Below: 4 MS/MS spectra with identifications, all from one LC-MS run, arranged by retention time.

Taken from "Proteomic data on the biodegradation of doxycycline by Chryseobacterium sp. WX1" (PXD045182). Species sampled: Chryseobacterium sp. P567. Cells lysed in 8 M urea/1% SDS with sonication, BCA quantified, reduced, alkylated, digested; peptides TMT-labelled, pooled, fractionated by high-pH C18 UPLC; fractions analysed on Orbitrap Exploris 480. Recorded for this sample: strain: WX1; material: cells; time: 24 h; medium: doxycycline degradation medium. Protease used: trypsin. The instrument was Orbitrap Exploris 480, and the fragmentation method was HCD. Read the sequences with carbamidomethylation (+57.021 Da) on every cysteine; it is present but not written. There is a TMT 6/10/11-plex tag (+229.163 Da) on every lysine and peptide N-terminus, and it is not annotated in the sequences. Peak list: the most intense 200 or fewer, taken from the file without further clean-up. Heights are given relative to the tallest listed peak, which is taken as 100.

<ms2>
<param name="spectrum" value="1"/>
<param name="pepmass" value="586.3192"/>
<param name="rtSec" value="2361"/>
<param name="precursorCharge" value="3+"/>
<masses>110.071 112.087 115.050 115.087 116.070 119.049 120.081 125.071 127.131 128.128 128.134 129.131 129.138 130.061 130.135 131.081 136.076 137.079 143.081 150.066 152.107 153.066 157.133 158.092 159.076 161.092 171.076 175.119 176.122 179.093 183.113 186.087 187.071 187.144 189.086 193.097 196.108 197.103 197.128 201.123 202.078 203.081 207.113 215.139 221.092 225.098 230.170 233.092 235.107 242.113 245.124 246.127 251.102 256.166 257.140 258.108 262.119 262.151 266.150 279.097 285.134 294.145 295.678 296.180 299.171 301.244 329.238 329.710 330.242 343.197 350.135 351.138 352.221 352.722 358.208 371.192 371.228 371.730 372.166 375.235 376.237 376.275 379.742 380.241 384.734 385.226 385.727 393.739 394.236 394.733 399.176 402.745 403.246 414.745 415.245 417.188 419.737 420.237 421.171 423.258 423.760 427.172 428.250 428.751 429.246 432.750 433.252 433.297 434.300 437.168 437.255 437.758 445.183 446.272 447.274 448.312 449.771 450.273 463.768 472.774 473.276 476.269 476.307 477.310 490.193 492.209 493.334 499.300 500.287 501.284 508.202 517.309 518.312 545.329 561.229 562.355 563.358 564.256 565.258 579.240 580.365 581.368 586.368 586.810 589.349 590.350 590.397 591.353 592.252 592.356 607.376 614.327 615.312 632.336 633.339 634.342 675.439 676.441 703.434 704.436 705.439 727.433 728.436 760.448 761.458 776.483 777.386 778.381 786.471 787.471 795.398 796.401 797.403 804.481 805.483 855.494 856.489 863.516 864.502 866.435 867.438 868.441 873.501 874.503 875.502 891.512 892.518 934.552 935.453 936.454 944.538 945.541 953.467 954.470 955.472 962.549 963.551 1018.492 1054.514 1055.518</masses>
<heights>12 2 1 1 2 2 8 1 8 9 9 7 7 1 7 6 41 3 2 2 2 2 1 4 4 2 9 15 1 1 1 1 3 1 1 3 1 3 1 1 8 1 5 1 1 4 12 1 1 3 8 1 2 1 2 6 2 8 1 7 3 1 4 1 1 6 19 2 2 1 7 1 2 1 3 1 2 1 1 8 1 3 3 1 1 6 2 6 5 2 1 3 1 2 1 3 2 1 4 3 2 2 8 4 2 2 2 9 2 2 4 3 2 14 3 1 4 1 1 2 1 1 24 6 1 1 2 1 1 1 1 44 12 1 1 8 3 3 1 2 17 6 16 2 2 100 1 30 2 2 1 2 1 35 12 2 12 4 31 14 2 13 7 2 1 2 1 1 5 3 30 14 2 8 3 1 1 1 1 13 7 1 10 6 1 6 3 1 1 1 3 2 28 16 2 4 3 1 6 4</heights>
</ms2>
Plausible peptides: {"VFNLTSAYDAAISR": "very high, 99%"}
Assigned peaks:
175.119  y1 +R
262.151  y2 +S
375.235  y3 +I
446.272  y4 +A
517.309  y5 +A
632.336  y6 +D
795.398  y7 +Y
866.435  y8 +A
953.467  y9 +S
1054.514  y10 +T
329.238  b1 +V
476.307  b2 +F
590.350  b3 +N
703.434  b4 +L
804.481  b5 +T
891.512  b6 +S
962.549  b7 +A
158.092  y1-NH3
245.124  y2-NH3
358.208  y3-NH3
429.246  y4-NH3
499.300  y5-H2O
500.287  y5-NH3
614.327  y6-H2O
615.312  y6-NH3
777.386  y7-H2O
935.453  y9-H2O
786.471  b5-H2O
873.501  b6-H2O
944.538  b7-H2O
301.244  a1
448.312  a2
562.355  a3
675.439  a4
776.483  a5
863.516  a6
934.552  a7
115.087  internal-AA-CO
131.081  internal-SA-CO
143.081  internal-AA
159.076  internal-SA
161.092  internal-TS-CO
171.076  internal-TS-H2O
183.113  internal-IS-H2O
187.071  internal-DA
187.144  internal-LT-CO
189.086  internal-TS
197.128  internal-LT-H2O
201.123  internal-IS
207.113  internal-AY-CO
215.139  internal-LT
235.107  internal-AY
251.102  internal-YD-CO
256.166  internal-AAI
258.108  internal-DAA
262.119  internal-FN
279.097  internal-YD
343.197  internal-AAIS
350.135  internal-AYD
371.192  internal-DAAI
421.171  internal-AYDA
437.168  internal-SAYD
112.087  immonium R-NH3
120.081  immonium F
136.076  immonium Y
230.170  tag ion
127.131  reporter
128.128  reporter
128.134  reporter
129.131  reporter
129.138  reporter
130.135  reporter
137.079  immonium Y 13C
176.122  y1 13C
246.127  y2-NH3 13C
330.242  b1 13C
351.138  internal-AYD 13C
376.237  y3 13C
447.274  y4 13C
477.310  b2 13C
518.312  y5 13C
563.358  a3 13C
591.353  b3 13C
592.356  b3 13C2
633.339  y6 13C
634.342  y6 13C2
676.441  a4 13C
704.436  b4 13C
705.439  b4 13C2
787.471  b5-H2O 13C
796.401  y7 13C
797.403  y7 13C2
805.483  b5 13C
867.438  y8 13C
868.441  y8 13C2
874.503  b6-H2O 13C
875.502  b6-H2O 13C2
892.518  b6 13C
936.454  y9-H2O 13C
945.541  b7-H2O 13C
954.470  y9 13C
955.472  y9 13C2
963.551  b7 13C
1055.518  y10 13C

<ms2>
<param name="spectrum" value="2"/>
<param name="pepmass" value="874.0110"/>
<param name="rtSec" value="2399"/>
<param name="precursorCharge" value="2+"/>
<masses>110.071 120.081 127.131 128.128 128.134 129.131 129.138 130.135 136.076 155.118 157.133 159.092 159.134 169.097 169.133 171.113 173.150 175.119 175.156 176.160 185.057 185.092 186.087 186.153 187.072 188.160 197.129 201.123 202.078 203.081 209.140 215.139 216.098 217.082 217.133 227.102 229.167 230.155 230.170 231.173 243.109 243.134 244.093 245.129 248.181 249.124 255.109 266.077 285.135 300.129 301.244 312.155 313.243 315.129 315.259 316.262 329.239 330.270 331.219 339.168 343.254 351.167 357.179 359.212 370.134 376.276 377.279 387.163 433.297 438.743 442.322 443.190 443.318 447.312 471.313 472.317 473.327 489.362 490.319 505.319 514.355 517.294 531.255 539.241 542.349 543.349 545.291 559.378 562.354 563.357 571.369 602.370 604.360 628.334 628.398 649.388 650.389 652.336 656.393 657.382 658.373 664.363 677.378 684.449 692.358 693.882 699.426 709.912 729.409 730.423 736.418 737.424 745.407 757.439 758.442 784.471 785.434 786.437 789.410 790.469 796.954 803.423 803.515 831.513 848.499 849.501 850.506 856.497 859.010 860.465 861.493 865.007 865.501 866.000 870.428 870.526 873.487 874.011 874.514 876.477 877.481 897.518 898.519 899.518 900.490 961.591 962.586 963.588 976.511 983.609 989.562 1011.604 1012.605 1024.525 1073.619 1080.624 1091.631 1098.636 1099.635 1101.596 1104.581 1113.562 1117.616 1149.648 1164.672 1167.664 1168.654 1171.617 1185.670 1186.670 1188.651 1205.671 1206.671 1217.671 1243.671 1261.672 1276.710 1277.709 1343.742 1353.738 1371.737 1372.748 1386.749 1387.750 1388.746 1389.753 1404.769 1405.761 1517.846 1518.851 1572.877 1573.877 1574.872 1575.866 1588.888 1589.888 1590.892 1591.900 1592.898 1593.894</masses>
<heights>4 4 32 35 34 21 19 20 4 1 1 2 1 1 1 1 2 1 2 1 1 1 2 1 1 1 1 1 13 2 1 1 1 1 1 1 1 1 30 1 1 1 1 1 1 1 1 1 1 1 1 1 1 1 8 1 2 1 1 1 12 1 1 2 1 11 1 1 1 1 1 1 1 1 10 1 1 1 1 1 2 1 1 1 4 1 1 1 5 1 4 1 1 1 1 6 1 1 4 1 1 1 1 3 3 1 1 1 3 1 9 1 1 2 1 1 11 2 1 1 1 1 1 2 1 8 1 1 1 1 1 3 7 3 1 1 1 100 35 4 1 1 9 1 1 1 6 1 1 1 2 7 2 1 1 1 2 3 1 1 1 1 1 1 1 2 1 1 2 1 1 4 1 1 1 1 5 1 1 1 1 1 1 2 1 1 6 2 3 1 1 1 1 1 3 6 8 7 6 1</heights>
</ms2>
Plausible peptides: {"IQANEIISSWK": "very high, 99%"}
Assigned peaks:
376.276  y1 +K
562.354  y2 +W
649.388  y3 +S
736.418  y4 +S
849.501  y5 +I
962.586  y6 +I
1091.631  y7 +E
1205.671  y8 +N
1276.710  y9 +A
1404.769  y10 +Q
343.254  b1 +I
471.313  b2 +Q
542.349  b3 +A
656.393  b4 +N
785.434  b5 +E
898.519  b6 +I
1011.604  b7 +I
1098.636  b8 +S
1185.670  b9 +S
1371.737  b10 +W
1073.619  y7-H2O
1188.651  y8-NH3
1386.749  y10-H2O
1387.750  y10-NH3
693.882  y10-H2O^2+
1080.624  b8-H2O
1167.664  b9-H2O
1353.738  b10-H2O
315.259  a1
443.318  a2
514.355  a3
628.398  a4
757.439  a5
870.526  a6
983.609  a7
865.007  precursor-H2O^2+
865.501  precursor-NH3^2+
874.011  precursor^2+
186.087  internal-AN
201.123  internal-IS
215.139  internal-EI-CO
216.098  internal-NE-CO
243.134  internal-EI
244.093  internal-NE
315.129  internal-ANE
339.168  internal-NEI-H2O
357.179  internal-NEI
443.190  internal-QANE
159.092  immonium W
230.170  tag ion
127.131  reporter
128.128  reporter
128.134  reporter
129.131  reporter
129.138  reporter
130.135  reporter
231.173  tag ion 13C
316.262  a1 13C
377.279  y1 13C
472.317  b2 13C
543.349  b3 13C
563.357  y2 13C
650.389  y3 13C
737.424  y4 13C
758.442  a5 13C
786.437  b5 13C
850.506  y5 13C
866.000  precursor-NH3^2+ 13C
874.514  precursor^2+ 13C
899.518  b6 13C
963.588  y6 13C
1012.605  b7 13C
1099.635  b8 13C
1186.670  b9 13C
1206.671  y8 13C
1277.709  y9 13C
1372.748  b10 13C
1388.746  y10-NH3 13C
1389.753  y10-NH3 13C2
1405.761  y10 13C

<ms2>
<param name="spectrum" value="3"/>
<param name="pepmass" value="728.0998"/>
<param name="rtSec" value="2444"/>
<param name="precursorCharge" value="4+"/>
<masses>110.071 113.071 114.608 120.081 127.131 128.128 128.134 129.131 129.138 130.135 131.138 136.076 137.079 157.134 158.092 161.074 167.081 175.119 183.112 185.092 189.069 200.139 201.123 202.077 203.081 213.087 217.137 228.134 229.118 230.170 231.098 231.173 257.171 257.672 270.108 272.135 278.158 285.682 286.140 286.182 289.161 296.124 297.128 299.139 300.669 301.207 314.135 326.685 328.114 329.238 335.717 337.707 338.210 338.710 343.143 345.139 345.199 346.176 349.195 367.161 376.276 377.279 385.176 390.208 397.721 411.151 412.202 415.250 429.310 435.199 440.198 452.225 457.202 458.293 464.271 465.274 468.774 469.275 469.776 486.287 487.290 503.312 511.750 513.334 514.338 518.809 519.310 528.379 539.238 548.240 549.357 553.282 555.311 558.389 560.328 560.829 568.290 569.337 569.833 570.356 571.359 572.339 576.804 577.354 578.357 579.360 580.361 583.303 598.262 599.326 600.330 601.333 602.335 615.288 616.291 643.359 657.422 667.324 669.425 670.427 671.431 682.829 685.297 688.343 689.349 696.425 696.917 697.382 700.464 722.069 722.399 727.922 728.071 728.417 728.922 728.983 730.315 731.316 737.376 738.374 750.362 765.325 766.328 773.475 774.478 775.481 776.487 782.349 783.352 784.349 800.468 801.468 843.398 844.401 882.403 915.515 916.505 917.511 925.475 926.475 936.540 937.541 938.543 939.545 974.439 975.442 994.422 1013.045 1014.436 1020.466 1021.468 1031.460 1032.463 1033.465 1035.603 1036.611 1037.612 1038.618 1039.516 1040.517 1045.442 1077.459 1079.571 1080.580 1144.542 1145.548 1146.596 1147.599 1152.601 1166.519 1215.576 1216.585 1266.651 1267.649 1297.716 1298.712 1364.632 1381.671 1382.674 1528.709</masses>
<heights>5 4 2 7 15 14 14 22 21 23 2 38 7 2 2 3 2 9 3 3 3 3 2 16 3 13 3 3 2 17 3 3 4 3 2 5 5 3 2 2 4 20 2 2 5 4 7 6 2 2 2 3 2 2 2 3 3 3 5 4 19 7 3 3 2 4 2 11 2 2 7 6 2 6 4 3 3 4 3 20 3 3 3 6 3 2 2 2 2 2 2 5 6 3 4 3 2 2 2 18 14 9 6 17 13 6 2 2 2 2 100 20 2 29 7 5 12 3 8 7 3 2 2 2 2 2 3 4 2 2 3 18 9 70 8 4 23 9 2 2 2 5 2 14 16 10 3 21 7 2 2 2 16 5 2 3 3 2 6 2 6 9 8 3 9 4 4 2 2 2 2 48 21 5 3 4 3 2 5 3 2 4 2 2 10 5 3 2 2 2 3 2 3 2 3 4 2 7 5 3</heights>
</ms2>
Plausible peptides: {"ANANPPMNLNDPDTAIGMLDYYNR": "very high, 99%"}
Assigned peaks:
175.119  y1 +R
289.161  y2 +N
452.225  y3 +Y
615.288  y4 +Y
730.315  y5 +D
843.398  y6 +L
974.439  y7 +M
1031.460  y8 +G
1144.542  y9 +I
1215.576  y10 +A
1528.709  y13 +PDT
301.207  b1 +A
415.250  b2 +N
486.287  b3 +A
600.330  b4 +N
697.382  b5 +P
925.475  b7 +PM
1039.516  b8 +N
1152.601  b9 +L
1266.651  b10 +N
1381.671  b11 +D
158.092  y1-NH3
272.135  y2-NH3
435.199  y3-NH3
598.262  y4-NH3
1014.436  y8-NH3
583.303  b4-NH3
458.293  a3
572.339  a4
161.074  internal-GM-CO
185.092  internal-DP-CO
189.069  internal-GM
200.139  internal-NL-CO
201.123  internal-LD-CO
213.087  internal-DP
228.134  internal-NL
229.118  internal-LD
296.124  internal-PDT-H2O
314.135  internal-PDT
328.114  internal-DPD
343.143  internal-PMN
440.198  internal-NPPM
457.202  internal-NLND
553.282  internal-PPMNL
667.324  internal-PPMNLN
685.297  internal-PMNLND
136.076  immonium Y
230.170  tag ion
127.131  reporter
128.128  reporter
128.134  reporter
129.131  reporter
129.138  reporter
130.135  reporter
131.138  reporter
137.079  immonium Y 13C
231.173  tag ion 13C
297.128  internal-PDT-H2O 13C
487.290  b3 13C
601.333  b4 13C
602.335  b4 13C2
616.291  y4 13C
731.316  y5 13C
844.401  y6 13C
926.475  b7 13C
975.442  y7 13C
1032.463  y8 13C
1033.465  y8 13C2
1040.517  b8 13C
1145.548  y9 13C
1216.585  y10 13C
1267.649  b10 13C
1382.674  b11 13C
Likely interfering peptide: SFIPVYVTENMVGHK, 3+, precursor 727.07. Ions: y1 376.276, b2 464.271, y2 513.334, y3 570.356, b3 577.354, y4 669.425, b5 773.475, y5 800.468, b6 936.540, b7 1035.603

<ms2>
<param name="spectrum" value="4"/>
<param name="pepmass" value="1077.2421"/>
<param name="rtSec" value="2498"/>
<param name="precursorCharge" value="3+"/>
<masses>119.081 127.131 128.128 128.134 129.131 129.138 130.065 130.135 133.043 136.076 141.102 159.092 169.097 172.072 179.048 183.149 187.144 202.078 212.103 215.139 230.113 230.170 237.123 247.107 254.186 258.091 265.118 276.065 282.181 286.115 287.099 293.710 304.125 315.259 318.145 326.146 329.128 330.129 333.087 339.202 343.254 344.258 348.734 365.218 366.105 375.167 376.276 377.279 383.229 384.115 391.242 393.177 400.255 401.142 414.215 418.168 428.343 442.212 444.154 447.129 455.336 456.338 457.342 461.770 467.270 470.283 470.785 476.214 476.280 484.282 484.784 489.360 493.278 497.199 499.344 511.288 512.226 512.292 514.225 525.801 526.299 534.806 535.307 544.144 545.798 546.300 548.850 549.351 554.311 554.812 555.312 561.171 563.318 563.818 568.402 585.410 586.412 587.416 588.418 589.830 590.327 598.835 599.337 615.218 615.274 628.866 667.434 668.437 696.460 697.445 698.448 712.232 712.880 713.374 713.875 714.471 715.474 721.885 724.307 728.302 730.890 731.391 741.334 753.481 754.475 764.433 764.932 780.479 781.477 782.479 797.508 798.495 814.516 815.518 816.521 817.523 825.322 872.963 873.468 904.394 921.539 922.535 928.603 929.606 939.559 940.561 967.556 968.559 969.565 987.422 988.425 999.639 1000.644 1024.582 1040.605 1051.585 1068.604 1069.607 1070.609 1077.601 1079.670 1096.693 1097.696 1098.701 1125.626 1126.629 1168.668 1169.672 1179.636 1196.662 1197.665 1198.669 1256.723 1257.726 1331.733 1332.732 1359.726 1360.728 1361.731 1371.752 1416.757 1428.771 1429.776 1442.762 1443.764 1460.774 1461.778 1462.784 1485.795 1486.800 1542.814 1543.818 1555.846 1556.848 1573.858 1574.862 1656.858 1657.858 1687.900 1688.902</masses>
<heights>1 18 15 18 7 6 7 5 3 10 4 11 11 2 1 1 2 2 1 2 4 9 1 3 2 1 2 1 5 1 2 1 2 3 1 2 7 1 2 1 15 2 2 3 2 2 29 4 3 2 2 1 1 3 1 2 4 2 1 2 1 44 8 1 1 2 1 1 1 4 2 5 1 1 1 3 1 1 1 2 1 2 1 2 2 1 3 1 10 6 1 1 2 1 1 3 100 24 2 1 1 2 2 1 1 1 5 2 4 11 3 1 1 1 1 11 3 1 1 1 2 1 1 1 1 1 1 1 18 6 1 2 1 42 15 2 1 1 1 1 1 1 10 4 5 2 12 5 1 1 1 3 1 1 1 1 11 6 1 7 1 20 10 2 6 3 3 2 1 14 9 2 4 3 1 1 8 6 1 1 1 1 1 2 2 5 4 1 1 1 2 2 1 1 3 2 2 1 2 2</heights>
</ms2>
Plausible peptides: {"LIPNNWTGAYTLNGGGDCPAITQPIK": "very high, 99%"}
Assigned peaks:
376.276  y1 +K
489.360  y2 +I
586.412  y3 +P
293.710  y3^2+
714.471  y4 +Q
815.518  y5 +T
928.603  y6 +I
999.639  y7 +A
1096.693  y8 +P
548.850  y8^2+
1256.723  y9 +C
628.866  y9^2+
1371.752  y10 +D
1428.771  y11 +G
1485.795  y12 +G
1542.814  y13 +G
1656.858  y14 +N
343.254  b1 +L
456.338  b2 +I
667.434  b4 +PN
781.477  b5 +N
967.556  b6 +W
1068.604  b7 +T
1125.626  b8 +G
1196.662  b9 +A
1359.726  b10 +Y
1460.774  b11 +T
1573.858  b12 +L
1687.900  b13 +N
568.402  y3-H2O
696.460  y4-H2O
697.445  y4-NH3
797.508  y5-H2O
798.495  y5-NH3
1079.670  y8-NH3
1051.585  b7-NH3
1179.636  b9-NH3
1442.762  b11-H2O
1555.846  b12-H2O
315.259  a1
428.343  a2
753.481  a5
939.559  a6
1040.605  a7
1168.668  a9
1331.733  a10
141.102  internal-PA-CO
169.097  internal-PA
172.072  internal-NG
187.144  internal-TL-CO
212.103  internal-PN
215.139  internal-TL
230.113  internal-TQ
237.123  internal-YT-CO
247.107  internal-YT-H2O
258.091  internal-CP
265.118  internal-YT
276.065  internal-DC
282.181  internal-PAI
286.115  internal-NGGG
287.099  internal-GGGD
326.146  internal-PNN
329.128  internal-CPA
333.087  internal-GDC
339.202  internal-QPI
383.229  internal-PAIT
393.177  internal-TGAY
442.212  internal-CPAI
444.154  internal-DCPA
511.288  internal-PAITQ
512.226  internal-PNNW
133.043  immonium C(cam)
136.076  immonium Y
159.092  immonium W
230.170  tag ion
127.131  reporter
128.128  reporter
128.134  reporter
129.131  reporter
129.138  reporter
130.135  reporter
330.129  internal-CPA 13C
344.258  b1 13C
377.279  y1 13C
457.342  b2 13C
512.292  internal-PAITQ 13C
549.351  y8^2+ 13C
587.416  y3 13C
588.418  y3 13C2
668.437  b4 13C
698.448  y4-NH3 13C
715.474  y4 13C
782.479  b5 13C
816.521  y5 13C
817.523  y5 13C2
929.606  y6 13C
940.561  a6 13C
968.559  b6 13C
969.565  b6 13C2
1000.644  y7 13C
1069.607  b7 13C
1070.609  b7 13C2
1097.696  y8 13C
1098.701  y8 13C2
1126.629  b8 13C
1169.672  a9 13C
1197.665  b9 13C
1198.669  b9 13C2
1257.726  y9 13C
1332.732  a10 13C
1360.728  b10 13C
1361.731  b10 13C2
1429.776  y11 13C
1443.764  b11-H2O 13C
1461.778  b11 13C
1462.784  b11 13C2
1486.800  y12 13C
1543.818  y13 13C
1556.848  b12-H2O 13C
1574.862  b12 13C
1657.858  y14 13C
1688.902  b13 13C